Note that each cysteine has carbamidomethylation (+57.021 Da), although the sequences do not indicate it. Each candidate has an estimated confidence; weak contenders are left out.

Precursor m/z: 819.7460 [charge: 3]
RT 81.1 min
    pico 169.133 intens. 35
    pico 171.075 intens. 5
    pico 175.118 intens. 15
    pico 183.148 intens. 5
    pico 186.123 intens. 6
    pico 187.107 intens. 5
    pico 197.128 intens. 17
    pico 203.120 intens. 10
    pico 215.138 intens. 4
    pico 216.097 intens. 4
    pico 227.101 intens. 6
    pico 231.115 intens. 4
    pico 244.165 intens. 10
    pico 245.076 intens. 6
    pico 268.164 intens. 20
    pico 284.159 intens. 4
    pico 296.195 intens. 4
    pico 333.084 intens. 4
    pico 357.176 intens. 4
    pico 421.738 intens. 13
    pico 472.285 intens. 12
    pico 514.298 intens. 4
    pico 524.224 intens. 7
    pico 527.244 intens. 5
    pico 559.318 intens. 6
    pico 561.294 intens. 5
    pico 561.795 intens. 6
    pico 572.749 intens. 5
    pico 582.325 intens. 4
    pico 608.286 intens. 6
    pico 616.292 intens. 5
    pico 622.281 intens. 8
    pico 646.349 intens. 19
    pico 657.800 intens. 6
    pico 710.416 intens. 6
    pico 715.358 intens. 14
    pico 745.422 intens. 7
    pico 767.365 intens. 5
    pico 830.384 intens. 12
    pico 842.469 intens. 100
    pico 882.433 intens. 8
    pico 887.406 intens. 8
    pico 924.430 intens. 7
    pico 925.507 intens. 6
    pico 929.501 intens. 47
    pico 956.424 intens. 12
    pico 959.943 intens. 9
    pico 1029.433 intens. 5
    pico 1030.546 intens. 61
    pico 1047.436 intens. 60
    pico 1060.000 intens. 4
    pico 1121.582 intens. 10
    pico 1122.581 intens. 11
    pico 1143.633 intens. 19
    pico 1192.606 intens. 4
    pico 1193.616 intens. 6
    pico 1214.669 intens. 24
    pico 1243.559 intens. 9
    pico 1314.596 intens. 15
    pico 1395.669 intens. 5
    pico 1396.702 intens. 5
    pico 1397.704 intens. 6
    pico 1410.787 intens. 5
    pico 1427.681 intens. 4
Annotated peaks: y1 +R (175.12), y4 +PIS (472.29), y5 +S (559.32), y6 +S (646.35), y7 +V (745.42), y8 +P (842.47), y8^2 (421.74), y9 +S (929.50), y10 +T (1030.55), y11 +I (1143.63), y12 +A (1214.67), y14 +PV (1410.79), b6 (616.29), b7 +V (715.36), b8 +D (830.38), b9 +G (887.41), b10 +C (1047.44), b10^2 (524.22), b11^2 +P (572.75), b12 +V (1243.56), b12^2 (622.28), b13 +A (1314.60), b13^2 (657.80), b14 +I (1427.68), b5-H2O (527.24), b10-H2O (1029.43), internal PV-CO (169.13), internal VS (187.11), internal PV (197.13), internal IT (215.14), internal PVA (268.16), internal SPV (284.16), internal DGC (333.08)
Best match: KAEESAVDGCPVAITSPVSSPISR
Assignment confidence: almost certain, 99%
Modifications: only the fixed ones
Share of listed intensity explained: 75%
Bonds covered: 16 of 23
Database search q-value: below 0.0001
Measured neutral mass: 2456.216 Da
Residues whose order the peaks leave open: K1-A6, P21-S23

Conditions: This one is from Sparus aurata. Sample conditions: material: skin mucus; treatment: hypoxia. enzyme=trypsin. Acquisition instrument: Q Exactive.